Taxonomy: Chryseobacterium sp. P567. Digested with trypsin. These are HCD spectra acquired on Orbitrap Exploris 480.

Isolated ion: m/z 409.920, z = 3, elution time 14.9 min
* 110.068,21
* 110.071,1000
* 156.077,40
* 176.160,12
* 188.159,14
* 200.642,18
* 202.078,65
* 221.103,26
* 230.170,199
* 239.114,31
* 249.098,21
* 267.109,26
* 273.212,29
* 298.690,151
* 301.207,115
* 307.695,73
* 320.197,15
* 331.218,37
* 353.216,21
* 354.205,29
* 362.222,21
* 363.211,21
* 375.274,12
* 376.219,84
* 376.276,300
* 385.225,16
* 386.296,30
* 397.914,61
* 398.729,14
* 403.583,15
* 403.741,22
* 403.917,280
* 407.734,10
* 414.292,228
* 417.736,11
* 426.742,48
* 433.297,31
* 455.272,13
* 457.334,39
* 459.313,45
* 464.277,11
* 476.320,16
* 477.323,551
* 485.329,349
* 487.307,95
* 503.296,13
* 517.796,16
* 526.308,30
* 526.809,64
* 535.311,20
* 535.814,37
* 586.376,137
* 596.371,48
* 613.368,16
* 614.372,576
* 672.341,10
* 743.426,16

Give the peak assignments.
376.276 -> y1 +K[+229.1629], 477.323 -> y2 +T, 307.695 -> y3++ +H, 743.426 -> y4 +E, 407.734 -> y5++ +A, 464.277 -> y6++ +L, 301.207 -> b1 +[+229.1629]-A, 414.292 -> b2 +L, 485.329 -> b3 +A, 614.372 -> b4 +E, 376.219 -> b5++ +H, 426.742 -> b6++ +T, 459.313 -> y2-H2O, 596.371 -> y3-H2O, 298.690 -> y3-H2O++, 363.211 -> y4-H2O++, 398.729 -> y5-H2O++, 455.272 -> y6-H2O++, 417.736 -> b6-H2O++, 273.212 -> a1, 386.296 -> a2, 457.334 -> a3, 586.376 -> a4, 403.917 -> p-H2O+++, 221.103 -> int HT-H2O, 239.114 -> int HT, 249.098 -> int EH-H2O, 267.109 -> int EH, 110.071 -> imm. H, 230.170 -> cleaved tag

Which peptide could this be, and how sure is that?
[+229.1629]-ALAEHTK[+229.1629]
Posterior probability: 99%
Other candidates: none in contention

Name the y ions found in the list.
y1, y2, y3, y4, y5 and y6.

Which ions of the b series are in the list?
b1, b2, b3, b4, b5 and b6.